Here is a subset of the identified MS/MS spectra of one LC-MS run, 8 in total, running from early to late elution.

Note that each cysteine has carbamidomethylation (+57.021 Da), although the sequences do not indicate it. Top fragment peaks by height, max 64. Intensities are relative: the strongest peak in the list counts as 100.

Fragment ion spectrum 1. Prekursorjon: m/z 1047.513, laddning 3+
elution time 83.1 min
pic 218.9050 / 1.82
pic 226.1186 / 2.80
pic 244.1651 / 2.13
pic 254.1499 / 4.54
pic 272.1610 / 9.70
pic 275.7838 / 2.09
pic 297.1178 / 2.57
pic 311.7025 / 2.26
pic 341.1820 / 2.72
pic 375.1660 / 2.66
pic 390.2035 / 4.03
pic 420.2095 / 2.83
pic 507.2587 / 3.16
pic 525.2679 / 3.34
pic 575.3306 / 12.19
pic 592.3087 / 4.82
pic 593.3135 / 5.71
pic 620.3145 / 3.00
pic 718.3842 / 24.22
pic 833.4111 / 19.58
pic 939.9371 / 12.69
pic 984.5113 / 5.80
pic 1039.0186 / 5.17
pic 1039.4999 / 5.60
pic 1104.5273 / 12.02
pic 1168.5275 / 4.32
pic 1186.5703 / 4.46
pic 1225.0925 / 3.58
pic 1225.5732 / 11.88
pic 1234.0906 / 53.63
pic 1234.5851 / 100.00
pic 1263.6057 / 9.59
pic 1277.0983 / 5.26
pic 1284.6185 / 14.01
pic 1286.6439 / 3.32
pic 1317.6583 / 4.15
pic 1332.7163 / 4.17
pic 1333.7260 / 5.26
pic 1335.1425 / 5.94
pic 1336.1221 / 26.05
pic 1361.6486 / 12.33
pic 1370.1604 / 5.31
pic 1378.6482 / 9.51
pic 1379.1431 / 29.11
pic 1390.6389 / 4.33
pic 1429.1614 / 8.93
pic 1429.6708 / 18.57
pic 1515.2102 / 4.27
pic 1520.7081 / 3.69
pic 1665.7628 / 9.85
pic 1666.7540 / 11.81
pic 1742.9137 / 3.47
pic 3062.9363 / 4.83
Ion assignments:
- int. GLT-H2O, 254.1499
- int. GLT, 272.1610
- int. PYN, 375.1660
- y(4), 390.2035
- y(7), 718.3842
- y(8), 833.4111
- y(18)^2+, 939.9371
- y(11), 1168.5275
- y(23)-H2O^2+, 1225.0925
- y(23)-NH3^2+, 1225.5732
- y(23)^2+, 1234.0906
- y(23)^2+ M+1, 1234.5851
- y(24)^2+, 1284.6185
- y(25)^2+, 1335.1425
- y(26)-NH3^2+, 1370.1604
- y(26)^2+, 1378.6482
- y(26)^2+ M+1, 1379.1431
- y(27)^2+, 1429.1614
- y(27)^2+ M+1, 1429.6708
- y(16), 1665.7628
- y(16) M+1, 1666.7540
Proposed peptide: IGLTSTTPYNTLGRPQGSQGYDDNTISAGR
Estimated confidence: 0.90
Modifications: none
Molecular formula: C132H210N40O49
Bond coverage: 11 of 29

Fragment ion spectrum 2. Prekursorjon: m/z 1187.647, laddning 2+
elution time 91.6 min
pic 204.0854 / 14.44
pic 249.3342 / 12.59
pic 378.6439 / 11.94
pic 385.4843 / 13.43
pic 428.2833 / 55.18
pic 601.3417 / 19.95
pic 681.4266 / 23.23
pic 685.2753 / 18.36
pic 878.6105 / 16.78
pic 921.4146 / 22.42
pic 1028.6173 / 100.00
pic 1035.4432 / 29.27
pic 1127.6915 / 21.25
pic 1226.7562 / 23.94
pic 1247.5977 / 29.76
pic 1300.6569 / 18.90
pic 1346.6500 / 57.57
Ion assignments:
- y(4), 428.2833
- int. PHIGPV, 601.3417
- y(7), 681.4266
- b(5), 685.2753
- b(7), 921.4146
- y(10), 1028.6173
- b(8), 1035.4432
- y(11), 1127.6915
- y(12), 1226.7562
- b(10), 1247.5977
- b(11), 1346.6500
Proposed peptide: TQYYEVHNIVVPHIGPVPIAK
Estimated confidence: 0.90
Modifications: none
Molecular formula: C112H172N28O29
Bond coverage: 8 of 20
From protein: phosphoenolpyruvate carboxykinase (GTP) (MEDL_62370, A0A8S3UYT5)
Protein positions: 18-38

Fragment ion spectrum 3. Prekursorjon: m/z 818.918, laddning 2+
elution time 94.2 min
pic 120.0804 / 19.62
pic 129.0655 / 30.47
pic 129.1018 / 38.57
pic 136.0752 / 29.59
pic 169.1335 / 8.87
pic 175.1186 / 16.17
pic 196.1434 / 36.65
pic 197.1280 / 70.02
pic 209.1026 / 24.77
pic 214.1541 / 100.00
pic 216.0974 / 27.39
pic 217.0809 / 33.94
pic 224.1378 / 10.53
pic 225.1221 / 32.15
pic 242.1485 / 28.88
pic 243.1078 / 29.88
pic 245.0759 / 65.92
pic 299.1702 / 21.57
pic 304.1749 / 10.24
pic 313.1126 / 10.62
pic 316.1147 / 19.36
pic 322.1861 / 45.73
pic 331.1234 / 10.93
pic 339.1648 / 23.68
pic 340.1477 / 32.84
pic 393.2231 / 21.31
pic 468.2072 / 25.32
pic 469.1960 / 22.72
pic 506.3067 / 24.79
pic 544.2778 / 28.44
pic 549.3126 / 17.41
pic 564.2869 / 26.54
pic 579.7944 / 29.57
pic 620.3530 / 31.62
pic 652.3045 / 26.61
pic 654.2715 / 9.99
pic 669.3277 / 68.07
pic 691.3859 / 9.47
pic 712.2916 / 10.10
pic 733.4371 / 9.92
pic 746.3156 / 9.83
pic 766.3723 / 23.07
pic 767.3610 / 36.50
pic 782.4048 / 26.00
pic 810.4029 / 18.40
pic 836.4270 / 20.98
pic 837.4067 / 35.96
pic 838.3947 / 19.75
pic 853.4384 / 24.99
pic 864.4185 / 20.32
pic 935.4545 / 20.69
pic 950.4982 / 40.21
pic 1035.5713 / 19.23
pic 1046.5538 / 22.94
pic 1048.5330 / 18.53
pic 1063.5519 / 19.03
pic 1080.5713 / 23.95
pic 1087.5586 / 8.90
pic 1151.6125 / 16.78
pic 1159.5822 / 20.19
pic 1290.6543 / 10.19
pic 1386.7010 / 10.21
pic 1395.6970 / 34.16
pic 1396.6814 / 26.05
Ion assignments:
- int. HA, 209.1026
- a(2), 214.1541
- y(2)-H2O, 216.0974
- y(2)-NH3, 217.0809
- b(2)-H2O, 224.1378
- b(2)-NH3, 225.1221
- b(2), 242.1485
- int. NQ, 243.1078
- int. DE, 245.0759
- int. ANL, 299.1702
- int. DEA, 316.1147
- int. AIH, 322.1861
- y(3)-NH3, 331.1234
- b(3)-H2O, 339.1648
- b(3)-NH3, 340.1477
- int. AIHA, 393.2231
- b(4)-H2O, 468.2072
- b(4)-NH3, 469.1960
- b(10)-H2O^2+, 544.2778
- b(11)-H2O^2+, 579.7944
- y(6)-NH3, 652.3045
- b(6)-NH3, 654.2715
- y(6), 669.3277
- b(7)-H2O, 766.3723
- b(7)-NH3, 767.3610
- y(7), 782.4048
- precursor-NH3^2+, 810.4029
- y(8)-NH3, 836.4270
- b(8)-H2O, 837.4067
- b(8)-NH3, 838.3947
- y(8), 853.4384
- b(9)-H2O, 950.4982
- y(10)-NH3, 1063.5519
- y(10), 1080.5713
- b(10)-H2O, 1087.5586
- y(11), 1151.6125
- b(11)-NH3, 1159.5822
- b(13)-NH3, 1386.7010
- y(13), 1395.6970
Proposed peptide: QIDEANLAIHALNQS
Estimated confidence: 0.90
Modifications: none
Molecular formula: C69H113N21O25
Bond coverage: 6 of 14
From protein: REL (MEDL_2397, A0A8S3PVQ6)
Protein positions: 583-597

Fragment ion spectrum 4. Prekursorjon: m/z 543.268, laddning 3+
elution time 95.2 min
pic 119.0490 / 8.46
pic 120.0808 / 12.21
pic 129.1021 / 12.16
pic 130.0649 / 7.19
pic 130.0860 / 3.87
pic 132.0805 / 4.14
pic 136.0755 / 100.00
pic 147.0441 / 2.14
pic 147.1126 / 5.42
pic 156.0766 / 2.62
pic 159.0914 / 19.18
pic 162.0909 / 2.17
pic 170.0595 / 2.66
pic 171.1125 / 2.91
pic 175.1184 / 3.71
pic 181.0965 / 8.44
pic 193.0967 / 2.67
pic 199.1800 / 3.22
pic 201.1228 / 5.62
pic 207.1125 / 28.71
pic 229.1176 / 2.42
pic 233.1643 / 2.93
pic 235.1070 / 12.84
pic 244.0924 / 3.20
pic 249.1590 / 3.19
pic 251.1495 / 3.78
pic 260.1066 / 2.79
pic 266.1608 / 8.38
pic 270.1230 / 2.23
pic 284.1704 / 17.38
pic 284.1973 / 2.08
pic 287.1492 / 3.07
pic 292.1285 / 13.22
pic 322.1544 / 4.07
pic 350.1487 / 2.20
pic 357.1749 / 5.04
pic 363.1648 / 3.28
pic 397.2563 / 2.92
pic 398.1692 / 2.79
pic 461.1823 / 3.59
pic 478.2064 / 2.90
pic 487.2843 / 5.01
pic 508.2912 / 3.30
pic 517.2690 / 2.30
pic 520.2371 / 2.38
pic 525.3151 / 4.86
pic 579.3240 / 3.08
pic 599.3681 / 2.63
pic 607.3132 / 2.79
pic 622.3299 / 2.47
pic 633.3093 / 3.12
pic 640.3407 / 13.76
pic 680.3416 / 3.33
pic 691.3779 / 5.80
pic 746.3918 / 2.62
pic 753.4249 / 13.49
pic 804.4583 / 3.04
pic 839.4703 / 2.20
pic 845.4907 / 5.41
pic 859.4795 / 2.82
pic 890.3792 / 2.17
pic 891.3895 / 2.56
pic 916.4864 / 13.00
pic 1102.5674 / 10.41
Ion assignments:
- y(1)-H2O, 129.1021
- y(1)-NH3, 130.0860
- Imm-Y, 136.0755
- y(1), 147.1126
- Imm-W, 159.0914
- int. LD-CO, 201.1228
- a(2), 207.1125
- int. LD, 229.1176
- b(2), 235.1070
- int. DQ, 244.0924
- int. IH, 251.1495
- y(2)-H2O, 266.1608
- y(2), 284.1704
- int. YQ, 292.1285
- int. WY-CO, 322.1544
- int. WY, 350.1487
- int. LDQ, 357.1749
- int. AYQ, 363.1648
- y(3), 397.2563
- b(3), 398.1692
- int. YQW, 478.2064
- y(4)-NH3, 508.2912
- int. YLDQ, 520.2371
- y(4), 525.3151
- y(5)-H2O, 622.3299
- y(5), 640.3407
- y(6), 753.4249
- y(7), 916.4864
- y(8), 1102.5674
Proposed peptide: YAYQWYLDQIHK
Estimated confidence: 0.99
Modifications: none
Molecular formula: C79H106N18O20
Bond coverage: 10 of 11
From protein: UspA domain-containing protein (MEDL_14608, A0A8S3QYF4)
Protein positions: 24-35

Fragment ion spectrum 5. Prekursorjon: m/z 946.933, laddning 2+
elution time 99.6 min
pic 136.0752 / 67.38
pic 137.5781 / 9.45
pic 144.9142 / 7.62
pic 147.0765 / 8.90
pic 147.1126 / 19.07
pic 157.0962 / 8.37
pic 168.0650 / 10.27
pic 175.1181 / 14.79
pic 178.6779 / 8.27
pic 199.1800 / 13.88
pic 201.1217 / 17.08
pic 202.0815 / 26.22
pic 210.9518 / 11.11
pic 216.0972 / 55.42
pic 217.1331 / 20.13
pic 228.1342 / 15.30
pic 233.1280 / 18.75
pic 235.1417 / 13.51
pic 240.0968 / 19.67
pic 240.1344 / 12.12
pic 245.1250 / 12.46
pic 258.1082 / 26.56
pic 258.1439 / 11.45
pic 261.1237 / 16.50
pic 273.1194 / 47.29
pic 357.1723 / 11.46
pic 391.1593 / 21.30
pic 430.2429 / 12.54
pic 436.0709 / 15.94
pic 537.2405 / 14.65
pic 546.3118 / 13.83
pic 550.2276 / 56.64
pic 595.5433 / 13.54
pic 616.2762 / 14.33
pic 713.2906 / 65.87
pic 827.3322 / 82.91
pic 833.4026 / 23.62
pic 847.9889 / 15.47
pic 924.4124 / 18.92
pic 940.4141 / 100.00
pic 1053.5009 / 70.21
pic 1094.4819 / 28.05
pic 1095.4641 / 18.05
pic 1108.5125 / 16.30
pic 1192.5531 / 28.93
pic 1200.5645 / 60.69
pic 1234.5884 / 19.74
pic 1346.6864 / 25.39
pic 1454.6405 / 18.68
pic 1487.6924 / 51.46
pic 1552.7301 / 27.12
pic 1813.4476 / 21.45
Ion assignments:
- Imm-Y, 136.0752
- y(1), 147.1126
- b(2), 216.0972
- int. IN, 228.1342
- int. EQ-H2O, 240.0968
- a(3), 245.1250
- int. EQ, 258.1082
- y(2)-H2O, 258.1439
- b(3), 273.1194
- y(4), 550.2276
- y(5), 713.2906
- y(6), 827.3322
- y(7), 940.4141
- y(8), 1053.5009
- y(9), 1200.5645
Proposed peptide: TNGYEQFIINYCNEK
Estimated confidence: 0.90
Modifications: only the fixed ones
Molecular formula: C83H121N21O28S
Bond coverage: 9 of 14
From protein: MYO1 (MEDL_47296, A0A8S3TTT4)
Protein positions: 144-158

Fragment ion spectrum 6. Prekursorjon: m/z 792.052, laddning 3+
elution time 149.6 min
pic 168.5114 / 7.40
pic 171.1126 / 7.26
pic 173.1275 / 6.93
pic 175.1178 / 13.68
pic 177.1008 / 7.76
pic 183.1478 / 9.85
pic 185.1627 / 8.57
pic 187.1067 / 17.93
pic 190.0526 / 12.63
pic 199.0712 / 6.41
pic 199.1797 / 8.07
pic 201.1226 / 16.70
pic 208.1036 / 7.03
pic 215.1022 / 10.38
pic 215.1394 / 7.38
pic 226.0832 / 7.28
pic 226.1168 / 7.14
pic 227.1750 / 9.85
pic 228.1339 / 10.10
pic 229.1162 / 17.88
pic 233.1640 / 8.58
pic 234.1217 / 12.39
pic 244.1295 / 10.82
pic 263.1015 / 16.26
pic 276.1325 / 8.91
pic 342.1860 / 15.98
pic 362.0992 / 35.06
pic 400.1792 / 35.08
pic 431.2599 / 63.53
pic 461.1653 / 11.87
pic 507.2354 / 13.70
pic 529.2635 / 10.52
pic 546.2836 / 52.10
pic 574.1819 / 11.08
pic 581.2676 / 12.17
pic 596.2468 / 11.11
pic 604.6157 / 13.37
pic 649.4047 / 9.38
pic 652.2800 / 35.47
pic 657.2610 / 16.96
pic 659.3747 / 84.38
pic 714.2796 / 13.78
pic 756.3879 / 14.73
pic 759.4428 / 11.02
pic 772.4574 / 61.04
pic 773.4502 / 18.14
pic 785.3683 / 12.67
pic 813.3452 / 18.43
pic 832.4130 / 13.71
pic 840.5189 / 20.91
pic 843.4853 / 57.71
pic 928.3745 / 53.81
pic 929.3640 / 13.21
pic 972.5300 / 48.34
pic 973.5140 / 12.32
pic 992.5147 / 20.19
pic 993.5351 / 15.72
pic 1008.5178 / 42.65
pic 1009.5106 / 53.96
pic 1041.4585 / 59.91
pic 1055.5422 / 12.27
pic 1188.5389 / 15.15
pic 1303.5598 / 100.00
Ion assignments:
- a(2), 177.1008
- int. VD-CO, 187.1067
- int. IL-CO, 199.1797
- int. DL-CO, 201.1226
- int. VD, 215.1022
- int. IL, 227.1750
- int. NI, 228.1339
- int. DL, 229.1162
- int. FD, 263.1015
- int. LDGN, 400.1792
- y(4), 431.2599
- y(5)-NH3, 529.2635
- y(5), 546.2836
- b(12)^2+, 652.2800
- b(6), 657.2610
- y(6), 659.3747
- b(7), 714.2796
- y(7), 772.4574
- b(8), 813.3452
- y(8), 843.4853
- b(9), 928.3745
- y(9), 972.5300
- b(10), 1041.4585
- b(11), 1188.5389
- b(12), 1303.5598
Proposed peptide: GFEDAHGVDLFDVEAILDGNIK
Estimated confidence: 0.90
Modifications: none
Molecular formula: C106H160N26O36
Bond coverage: 13 of 21

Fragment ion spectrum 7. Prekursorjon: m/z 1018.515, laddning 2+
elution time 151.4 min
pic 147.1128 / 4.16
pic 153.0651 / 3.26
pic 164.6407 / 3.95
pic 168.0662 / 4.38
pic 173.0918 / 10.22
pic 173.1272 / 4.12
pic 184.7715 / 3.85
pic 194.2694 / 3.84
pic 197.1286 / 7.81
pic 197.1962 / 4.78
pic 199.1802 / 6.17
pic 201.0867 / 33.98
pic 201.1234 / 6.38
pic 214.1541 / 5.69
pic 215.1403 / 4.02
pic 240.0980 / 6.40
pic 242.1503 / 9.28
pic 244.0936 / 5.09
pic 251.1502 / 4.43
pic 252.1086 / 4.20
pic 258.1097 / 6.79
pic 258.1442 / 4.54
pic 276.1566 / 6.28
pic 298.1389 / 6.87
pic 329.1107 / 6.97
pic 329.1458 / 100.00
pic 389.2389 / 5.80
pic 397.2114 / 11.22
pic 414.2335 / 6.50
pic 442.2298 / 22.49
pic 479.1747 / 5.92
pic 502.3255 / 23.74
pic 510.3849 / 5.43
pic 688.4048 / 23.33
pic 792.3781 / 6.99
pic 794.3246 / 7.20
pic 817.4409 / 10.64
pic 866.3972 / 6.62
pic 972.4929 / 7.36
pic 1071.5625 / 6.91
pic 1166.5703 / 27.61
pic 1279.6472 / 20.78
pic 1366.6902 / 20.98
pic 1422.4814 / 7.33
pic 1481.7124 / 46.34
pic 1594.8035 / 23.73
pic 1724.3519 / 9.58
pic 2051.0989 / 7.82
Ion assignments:
- y(1), 147.1128
- a(2), 173.0918
- int. SL-CO, 173.1272
- b(2), 201.0867
- int. SL, 201.1234
- int. QL-CO, 214.1541
- int. EQ-H2O, 240.0980
- int. QL, 242.1503
- int. EQ, 258.1097
- y(2)-H2O, 258.1442
- y(2), 276.1566
- b(3), 329.1458
- y(3), 389.2389
- a(4), 414.2335
- b(4), 442.2298
- int. DSFE, 479.1747
- y(4), 502.3255
- y(5), 688.4048
- y(6), 817.4409
- y(9), 1166.5703
- y(10), 1279.6472
- y(11), 1366.6902
- y(12), 1481.7124
- y(13), 1594.8035
Proposed peptide: AEQLIDSLDSFEWLLEK
Estimated confidence: 0.99
Modifications: none
Molecular formula: C93H142N20O31
Bond coverage: 13 of 16
From protein: Menorin-like domain-containing protein (MEDL_53246, A0A8S3UFD0)
Protein positions: 489-505

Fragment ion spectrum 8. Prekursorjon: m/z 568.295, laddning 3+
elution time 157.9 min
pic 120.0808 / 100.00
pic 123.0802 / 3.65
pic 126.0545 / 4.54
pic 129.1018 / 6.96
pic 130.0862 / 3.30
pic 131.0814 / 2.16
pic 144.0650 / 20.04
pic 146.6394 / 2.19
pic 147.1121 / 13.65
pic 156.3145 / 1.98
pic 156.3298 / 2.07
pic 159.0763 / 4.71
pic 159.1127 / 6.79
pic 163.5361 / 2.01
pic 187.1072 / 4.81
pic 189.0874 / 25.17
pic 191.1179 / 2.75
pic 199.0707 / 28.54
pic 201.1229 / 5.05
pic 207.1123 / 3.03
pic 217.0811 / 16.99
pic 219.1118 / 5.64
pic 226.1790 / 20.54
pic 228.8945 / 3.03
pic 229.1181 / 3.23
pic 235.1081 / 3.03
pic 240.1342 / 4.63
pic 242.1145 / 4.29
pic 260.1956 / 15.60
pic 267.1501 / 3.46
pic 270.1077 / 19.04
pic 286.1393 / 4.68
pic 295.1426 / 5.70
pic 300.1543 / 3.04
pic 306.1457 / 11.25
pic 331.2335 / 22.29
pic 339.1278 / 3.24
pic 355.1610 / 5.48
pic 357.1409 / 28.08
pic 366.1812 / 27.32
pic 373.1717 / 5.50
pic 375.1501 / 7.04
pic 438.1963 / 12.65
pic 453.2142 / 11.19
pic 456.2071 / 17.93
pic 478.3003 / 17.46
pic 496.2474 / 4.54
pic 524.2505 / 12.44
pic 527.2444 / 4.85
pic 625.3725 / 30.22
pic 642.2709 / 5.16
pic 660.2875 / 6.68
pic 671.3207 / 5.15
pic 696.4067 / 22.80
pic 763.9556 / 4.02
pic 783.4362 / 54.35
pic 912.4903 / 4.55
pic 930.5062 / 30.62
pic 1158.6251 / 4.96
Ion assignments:
- Imm-F, 120.0808
- y(1)-H2O, 129.1018
- y(1)-NH3, 130.0862
- int. AS-CO, 131.0814
- y(1), 147.1121
- int. AS, 159.0763
- int. SV-CO, 159.1127
- int. SV, 187.1072
- a(2), 189.0874
- int. AF-CO, 191.1179
- b(2)-H2O, 199.0707
- int. DI-CO, 201.1229
- int. FS-CO, 207.1123
- b(2), 217.0811
- int. AF, 219.1118
- int. DI, 229.1181
- int. FS, 235.1081
- y(2), 260.1956
- int. FF-CO, 267.1501
- b(3)-H2O, 270.1077
- int. VAD, 286.1393
- int. FF, 295.1426
- int. ADI, 300.1543
- int. FSA, 306.1457
- y(3), 331.2335
- b(4)-H2O, 357.1409
- int. AFF, 366.1812
- int. SVAD, 373.1717
- b(4), 375.1501
- int. FSAF, 453.2142
- b(5)-H2O, 456.2071
- y(4), 478.3003
- b(6)-H2O, 527.2444
- y(5), 625.3725
- b(7)-H2O, 642.2709
- b(7), 660.2875
- y(6), 696.4067
- y(7), 783.4362
- y(8)-H2O, 912.4903
- y(8), 930.5062
- y(10), 1158.6251
Proposed peptide: DTASVADIFSAFFALK
Estimated confidence: 0.99
Modifications: none
Molecular formula: C80H119N17O24
Bond coverage: 12 of 15
From protein: Dolichyl-diphosphooligosaccharide--protein glycosyltransferase subunit 2 (MEDL_56107, A0A8S3UP20)
Protein positions: 116-131

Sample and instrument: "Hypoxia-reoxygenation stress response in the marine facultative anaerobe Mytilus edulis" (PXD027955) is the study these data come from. Sample source (organism): Mytilus edulis. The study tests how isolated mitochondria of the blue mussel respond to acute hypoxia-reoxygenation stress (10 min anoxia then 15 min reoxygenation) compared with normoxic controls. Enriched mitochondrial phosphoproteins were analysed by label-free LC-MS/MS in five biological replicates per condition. Sample conditions: material: digestive gland mitochondria; extract: phosphoprotein enrichment; treatment: hypoxia-reoxygenation (10 min anoxia, 15 min reoxygenation). Proteolytic enzyme: trypsin. Analysis was carried out on Q Exactive.